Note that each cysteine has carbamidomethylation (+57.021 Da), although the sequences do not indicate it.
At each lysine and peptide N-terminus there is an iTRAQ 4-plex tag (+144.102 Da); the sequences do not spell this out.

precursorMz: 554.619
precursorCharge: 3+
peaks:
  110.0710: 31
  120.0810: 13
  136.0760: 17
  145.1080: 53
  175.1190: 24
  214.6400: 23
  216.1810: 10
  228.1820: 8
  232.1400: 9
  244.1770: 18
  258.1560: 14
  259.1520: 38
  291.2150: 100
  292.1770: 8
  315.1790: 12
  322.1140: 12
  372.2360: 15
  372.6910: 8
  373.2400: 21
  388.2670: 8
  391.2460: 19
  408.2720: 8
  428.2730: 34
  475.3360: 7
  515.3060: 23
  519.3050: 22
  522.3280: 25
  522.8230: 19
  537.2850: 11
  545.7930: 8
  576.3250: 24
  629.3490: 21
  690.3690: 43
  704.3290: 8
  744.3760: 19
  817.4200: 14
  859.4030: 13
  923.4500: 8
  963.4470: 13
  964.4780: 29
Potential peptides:
* VFQGNLDN(deam)NSHK (confidence 0.98)
Modified residues: deamidation on N8
Calculated mass: 1660.8413 Da
Explained intensity: 64%
Backbone bonds with an ion: 11 of 11
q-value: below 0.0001
Order taken from the database: none
Peak labels: 110.0710 -> imm. H, 120.0810 -> imm. F, 145.1080 -> tag ion, 214.6400 -> y2 2+, 216.1810 -> a1, 244.1770 -> b1, 258.1560 -> y3 2+, 291.2150 -> y1, 315.1790 -> y4 2+, 372.6910 -> y5 2+, 373.2400 -> b2-H2O, 391.2460 -> b2, 428.2730 -> y2, 515.3060 -> y3, 519.3050 -> b3, 576.3250 -> b4, 629.3490 -> y4, 690.3690 -> b5, 744.3760 -> y5, 859.4030 -> y6

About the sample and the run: Sample organism: Mus musculus. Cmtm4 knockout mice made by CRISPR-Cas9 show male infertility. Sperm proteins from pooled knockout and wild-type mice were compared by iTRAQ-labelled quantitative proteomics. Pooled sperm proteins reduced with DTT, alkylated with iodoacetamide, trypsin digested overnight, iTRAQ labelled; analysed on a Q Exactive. Recorded for this sample: material: sperm; itraq mix: Cmtm4 knockout and wild type. Protein digestion was performed with trypsin. MS instrument: Q Exactive.